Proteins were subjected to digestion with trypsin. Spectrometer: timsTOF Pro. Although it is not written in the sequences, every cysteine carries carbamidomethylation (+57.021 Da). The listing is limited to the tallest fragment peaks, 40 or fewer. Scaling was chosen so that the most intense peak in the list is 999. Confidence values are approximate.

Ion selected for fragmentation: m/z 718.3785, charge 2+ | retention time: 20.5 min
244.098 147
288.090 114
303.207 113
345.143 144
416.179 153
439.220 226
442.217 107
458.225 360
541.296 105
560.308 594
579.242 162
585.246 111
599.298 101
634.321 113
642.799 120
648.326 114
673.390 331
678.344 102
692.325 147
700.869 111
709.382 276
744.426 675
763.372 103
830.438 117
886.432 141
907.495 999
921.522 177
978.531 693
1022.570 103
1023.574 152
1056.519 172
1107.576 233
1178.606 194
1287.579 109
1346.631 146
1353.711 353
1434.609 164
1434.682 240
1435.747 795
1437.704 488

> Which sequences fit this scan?
IGSAEAYAIEQVGK
Estimated probability: 0.99

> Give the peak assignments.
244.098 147 ?
288.090 114 ?
303.207 113 y3
345.143 144 internal GSAE
416.179 153 ?
439.220 226 ?
442.217 107 ?
458.225 360 b5
541.296 105 ?
560.308 594 y5
579.242 162 ?
585.246 111 ?
599.298 101 ?
634.321 113 ?
642.799 120 ?
648.326 114 ?
673.390 331 y6
678.344 102 ?
692.325 147 b7
700.869 111 ?
709.382 276 precursor-H2O^2
744.426 675 y7
763.372 103 b8
830.438 117 ?
886.432 141 ?
907.495 999 y8
921.522 177 ?
978.531 693 y9
1022.570 103 ?
1023.574 152 ?
1056.519 172 ?
1107.576 233 y10
1178.606 194 y11
1287.579 109 ?
1346.631 146 ?
1353.711 353 ?
1434.609 164 ?
1434.682 240 ?
1435.747 795 precursor
1437.704 488 ?

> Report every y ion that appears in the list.
y3, y5, y6, y7, y8, y9, y10 and y11.

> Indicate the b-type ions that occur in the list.
b5, b7 and b8.

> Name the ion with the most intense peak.
The peak at m/z 907.495 is y8: the last 8 residues (YAIEQVGK), charge 1+.